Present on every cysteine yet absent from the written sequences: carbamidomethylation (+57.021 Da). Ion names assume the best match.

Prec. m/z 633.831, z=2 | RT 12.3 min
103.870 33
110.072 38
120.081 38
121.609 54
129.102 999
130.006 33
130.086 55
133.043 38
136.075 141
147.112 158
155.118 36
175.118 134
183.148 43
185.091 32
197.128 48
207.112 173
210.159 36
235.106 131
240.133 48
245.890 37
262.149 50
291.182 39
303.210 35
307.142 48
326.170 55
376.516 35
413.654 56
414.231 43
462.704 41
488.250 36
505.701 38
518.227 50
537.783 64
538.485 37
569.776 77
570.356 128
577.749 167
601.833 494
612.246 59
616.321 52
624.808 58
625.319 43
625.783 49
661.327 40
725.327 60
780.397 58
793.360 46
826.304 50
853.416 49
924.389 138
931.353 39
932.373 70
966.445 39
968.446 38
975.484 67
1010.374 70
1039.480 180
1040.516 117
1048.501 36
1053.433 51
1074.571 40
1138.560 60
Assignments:
129.102 → y1-H2O
130.086 → y1-NH3
133.043 → immonium C(cam)
147.112 → y1
210.159 → b2-H2O
307.142 → y2
414.231 → b4
537.783 → y10-CH4SO^2
569.776 → y10^2
612.246 → y5
624.808 → precursor-H2O^2
625.319 → precursor-NH3^2
661.327 → y6-CH4SO
725.327 → y6
853.416 → y7
968.446 → y8
975.484 → y9-CH4SO
1039.480 → y9
1138.560 → y10
Suggested sequence: KVADKLTGM[+15.9949]CK [0.99]
Modifications: oxidation on M9
Chemical formula: C52H95N15O17S2
Cleavages seen: 8 of 10
Stretches of unproven order: T7-M9

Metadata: Digestion protease: trypsin.